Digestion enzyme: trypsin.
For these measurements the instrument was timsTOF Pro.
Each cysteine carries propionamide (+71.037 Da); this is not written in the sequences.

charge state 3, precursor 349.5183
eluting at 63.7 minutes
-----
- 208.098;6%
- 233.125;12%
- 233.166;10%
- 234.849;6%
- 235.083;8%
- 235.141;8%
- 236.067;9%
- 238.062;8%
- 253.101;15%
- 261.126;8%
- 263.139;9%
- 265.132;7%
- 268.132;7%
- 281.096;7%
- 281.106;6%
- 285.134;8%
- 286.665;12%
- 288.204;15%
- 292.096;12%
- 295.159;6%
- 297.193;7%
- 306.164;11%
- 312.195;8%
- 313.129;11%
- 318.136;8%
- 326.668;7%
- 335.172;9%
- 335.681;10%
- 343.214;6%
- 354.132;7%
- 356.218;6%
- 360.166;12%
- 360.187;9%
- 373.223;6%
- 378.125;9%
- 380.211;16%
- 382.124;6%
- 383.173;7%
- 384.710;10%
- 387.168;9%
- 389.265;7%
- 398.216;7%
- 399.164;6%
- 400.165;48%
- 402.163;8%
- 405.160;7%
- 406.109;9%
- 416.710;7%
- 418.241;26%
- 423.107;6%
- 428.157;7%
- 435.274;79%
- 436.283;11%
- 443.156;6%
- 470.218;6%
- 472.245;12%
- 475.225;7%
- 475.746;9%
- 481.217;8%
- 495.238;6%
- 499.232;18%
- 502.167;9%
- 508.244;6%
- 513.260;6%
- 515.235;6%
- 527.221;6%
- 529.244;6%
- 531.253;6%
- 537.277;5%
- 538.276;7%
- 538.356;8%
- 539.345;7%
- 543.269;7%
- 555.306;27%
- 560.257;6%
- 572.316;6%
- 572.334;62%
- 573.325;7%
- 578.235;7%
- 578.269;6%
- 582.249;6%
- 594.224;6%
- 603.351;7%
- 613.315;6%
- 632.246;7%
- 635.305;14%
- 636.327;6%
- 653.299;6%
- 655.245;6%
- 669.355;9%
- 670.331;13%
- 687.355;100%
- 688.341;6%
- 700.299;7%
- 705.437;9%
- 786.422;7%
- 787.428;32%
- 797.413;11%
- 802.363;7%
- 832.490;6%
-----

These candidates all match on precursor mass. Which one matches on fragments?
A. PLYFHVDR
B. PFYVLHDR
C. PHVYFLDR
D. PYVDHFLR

Select D (PYVDHFLR). Matching the b and y ions to the spectrum gives 0 for A, 0 for B, 0 for C and 9 for D.

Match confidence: highly likely, 95%
Peaks accounted for: 233.125 [a2+], 261.126 [b2+], 286.665 [y4++], 288.204 [y2+], 335.172 [y5-H2O++], 360.187 [b3+], 384.710 [y6-H2O++], 400.165 [int DHF], 418.241 [y3-NH3+], 435.274 [y3+], 475.225 [b4+], 499.232 [int VDHF], 555.306 [y4-NH3+], 572.334 [y4+], 669.355 [y5-H2O+], 670.331 [y5-NH3+], 687.355 [y5+], 786.422 [y6+]